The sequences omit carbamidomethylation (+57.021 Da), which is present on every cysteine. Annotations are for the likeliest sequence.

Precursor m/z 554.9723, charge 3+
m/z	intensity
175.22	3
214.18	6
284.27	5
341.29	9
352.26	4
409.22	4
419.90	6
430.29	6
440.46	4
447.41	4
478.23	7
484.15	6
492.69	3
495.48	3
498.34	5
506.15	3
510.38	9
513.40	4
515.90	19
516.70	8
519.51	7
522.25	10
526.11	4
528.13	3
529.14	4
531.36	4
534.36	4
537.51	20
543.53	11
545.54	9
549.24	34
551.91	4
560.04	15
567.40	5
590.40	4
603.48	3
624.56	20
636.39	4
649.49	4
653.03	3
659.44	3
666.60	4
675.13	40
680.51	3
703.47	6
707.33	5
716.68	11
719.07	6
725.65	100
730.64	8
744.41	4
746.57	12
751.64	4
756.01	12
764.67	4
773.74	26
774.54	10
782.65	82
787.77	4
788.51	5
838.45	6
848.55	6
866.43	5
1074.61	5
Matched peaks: 725.65: y13++; 782.65: y14++; 675.13: y12++; 773.74: y14-H2O++ or y14-NH3++; 624.56: y11++; 560.04: y10++; 716.68: y13-H2O++; 522.25: y14+++; 848.55: y8; 214.18: b2; 430.29: y4; 567.40: y5; 751.64: y7; 680.51: y6; 653.03: b12++; 175.22: y1; 659.44: b6
Leading candidate: VNTTENRPALHAALR
Confidence: 0.99
Bonds covered: 13 of 14; Observed mass: 1661.895 Da; Stretches of unproven order: A13-L14

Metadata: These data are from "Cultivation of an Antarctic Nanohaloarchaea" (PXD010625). Proteins were subjected to digestion with trypsin. The data come from Orbitrap Fusion Lumos. The fragment scans are low resolution (about ±0.5 m/z).